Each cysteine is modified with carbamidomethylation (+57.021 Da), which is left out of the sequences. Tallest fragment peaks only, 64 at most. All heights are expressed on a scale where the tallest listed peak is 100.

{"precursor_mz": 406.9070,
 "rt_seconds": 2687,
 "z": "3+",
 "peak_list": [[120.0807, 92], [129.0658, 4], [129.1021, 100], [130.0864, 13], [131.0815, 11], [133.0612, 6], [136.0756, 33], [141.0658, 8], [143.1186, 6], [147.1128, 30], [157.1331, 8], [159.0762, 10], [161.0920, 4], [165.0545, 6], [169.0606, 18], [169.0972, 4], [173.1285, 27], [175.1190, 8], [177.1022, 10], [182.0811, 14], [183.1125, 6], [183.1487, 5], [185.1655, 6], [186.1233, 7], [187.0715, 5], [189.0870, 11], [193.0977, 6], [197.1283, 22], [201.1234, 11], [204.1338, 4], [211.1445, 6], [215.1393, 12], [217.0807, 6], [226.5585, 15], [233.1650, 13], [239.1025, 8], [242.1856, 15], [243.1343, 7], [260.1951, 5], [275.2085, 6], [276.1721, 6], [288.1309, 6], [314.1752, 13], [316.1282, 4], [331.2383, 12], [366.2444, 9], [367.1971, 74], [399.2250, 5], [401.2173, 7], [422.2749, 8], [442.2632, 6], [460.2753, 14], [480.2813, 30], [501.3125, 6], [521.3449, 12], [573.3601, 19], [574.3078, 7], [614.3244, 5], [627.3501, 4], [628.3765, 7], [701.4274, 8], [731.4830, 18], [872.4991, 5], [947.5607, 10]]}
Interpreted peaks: y1+ 147.1128, y2+ 275.2085, y3+ 422.2749, y4+ 521.3449, y6+ 731.4830, y6++ 366.2444, y8+ 947.5607, b2+ 159.0762, y1-H2O+ 129.1021, y1-NH3+ 130.0864, b2-H2O+ 141.0658, a2+ 131.0815, F immonium 120.0807
Candidate: ASLSEPIVFKK, very high
Modifications: none | Chemical formula: C57H95N13O16 | Calculated monoisotopic mass: 1217.7020 Da | Share of listed intensity explained: 37% | Cleavages seen: 7 of 10 | Protein: Uncharacterized protein (Ferpe_1674, H9UDY9) | Location: 109-119 | Species: Fervidobacterium pennivorans | Order not shown by the fragments: A1-S2, S4-E5, P6-I7

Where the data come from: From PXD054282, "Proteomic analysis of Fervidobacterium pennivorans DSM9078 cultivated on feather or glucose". The sample was obtained from Fervidobacterium pennivorans DSM 9078. The sample: strain: DSM 9078; genome: CP003260. Protease for the digest: trypsin. Tandem mass spectra were obtained on Orbitrap Exploris 480.